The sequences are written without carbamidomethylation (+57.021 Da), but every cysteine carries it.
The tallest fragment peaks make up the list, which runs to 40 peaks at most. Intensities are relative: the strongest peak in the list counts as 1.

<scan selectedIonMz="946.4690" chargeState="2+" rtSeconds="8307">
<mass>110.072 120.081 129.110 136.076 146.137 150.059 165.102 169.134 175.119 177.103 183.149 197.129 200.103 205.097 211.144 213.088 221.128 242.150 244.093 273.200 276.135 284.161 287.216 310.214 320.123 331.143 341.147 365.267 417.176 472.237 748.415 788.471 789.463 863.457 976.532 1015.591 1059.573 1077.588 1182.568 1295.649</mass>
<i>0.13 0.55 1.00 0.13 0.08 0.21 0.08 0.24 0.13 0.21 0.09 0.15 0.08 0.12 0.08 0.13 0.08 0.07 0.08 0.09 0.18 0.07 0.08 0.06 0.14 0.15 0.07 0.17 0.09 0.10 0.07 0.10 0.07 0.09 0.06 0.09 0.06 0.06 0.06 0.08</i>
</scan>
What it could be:
#1 GFDPVSTVLHELTFQAM	probable, 85%
Theoretical neutral mass: 1890.9186 Da
Error: +2.6 ppm
Intensity explained: 32%
Backbone bonds with an ion: 6 of 16
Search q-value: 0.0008
Organism: Homo sapiens
Precursor neutral mass: 1890.923 Da
Order not shown by the fragments: G1-F2, V5-E11, T13-A16
Peak identities: 150.059 y1; 205.097 b2; 320.123 b3; 417.176 b4; 1182.568 b11; 1295.649 b12; 331.143 y3-H2O; 177.103 a2; 284.161 internal PVS; 110.072 H immonium; 120.081 F immonium

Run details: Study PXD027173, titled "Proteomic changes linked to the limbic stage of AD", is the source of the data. Origin (species): Homo sapiens. Proteins were subjected to digestion with trypsin. These are HCD spectra acquired on Q Exactive HF.